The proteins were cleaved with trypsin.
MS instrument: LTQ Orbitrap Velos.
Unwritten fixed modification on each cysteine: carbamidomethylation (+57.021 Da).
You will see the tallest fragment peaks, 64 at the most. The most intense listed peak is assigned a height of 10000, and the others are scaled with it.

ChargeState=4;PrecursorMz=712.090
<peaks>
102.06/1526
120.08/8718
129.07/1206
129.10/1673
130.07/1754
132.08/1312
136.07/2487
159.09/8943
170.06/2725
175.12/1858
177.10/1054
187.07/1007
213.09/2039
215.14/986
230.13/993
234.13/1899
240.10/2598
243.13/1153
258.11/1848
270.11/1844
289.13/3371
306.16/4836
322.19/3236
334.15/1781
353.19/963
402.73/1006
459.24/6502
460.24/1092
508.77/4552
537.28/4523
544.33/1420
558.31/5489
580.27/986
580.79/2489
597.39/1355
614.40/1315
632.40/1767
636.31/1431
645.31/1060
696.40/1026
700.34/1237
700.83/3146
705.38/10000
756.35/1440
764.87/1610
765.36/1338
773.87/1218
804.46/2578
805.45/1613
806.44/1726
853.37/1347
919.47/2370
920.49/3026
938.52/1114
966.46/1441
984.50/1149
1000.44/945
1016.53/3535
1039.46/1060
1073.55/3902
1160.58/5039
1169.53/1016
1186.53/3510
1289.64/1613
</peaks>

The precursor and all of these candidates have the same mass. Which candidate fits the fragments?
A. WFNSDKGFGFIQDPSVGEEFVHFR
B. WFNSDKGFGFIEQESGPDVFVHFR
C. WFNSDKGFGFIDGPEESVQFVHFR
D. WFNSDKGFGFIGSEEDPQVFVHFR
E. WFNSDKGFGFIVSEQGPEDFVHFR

WFNSDKGFGFIEQESGPDVFVHFR, labeled B. Matched b and y ion counts: 11 for A, 23 for B, 11 for C, 13 for D and 11 for E.

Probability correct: 0.99
Peak annotations: y1 (175.12) | y2 (322.19) | y3 (459.24) | y3^2+ (230.13) | y4 (558.31) | y5 (705.38) | y5^2+ (353.19) | y6 (804.46) | y6^2+ (402.73) | y7 (919.47) | y7^2+ (460.24) | y8 (1016.53) | y8^2+ (508.77) | y9 (1073.55) | y9^2+ (537.28) | y10 (1160.58) | y10^2+ (580.79) | y11 (1289.64) | y11^2+ (645.31) | y13^2+ (773.87) | b2 (334.15) | b9 (1039.46) | b10 (1186.53) | y11-18^2+ (636.31) | y12-18^2+ (700.34) | y12-17^2+ (700.83) | y13-18^2+ (764.87) | y13-17^2+ (765.36) | a2 (306.16) | internal-PD (213.09) | internal-IE-28 (215.14) | internal-EQ-18 (240.10) | internal-IE (243.13) | internal-EQ (258.11) | internal-GPD (270.11) | imm E (102.06) | imm F (120.08) | imm W (159.09)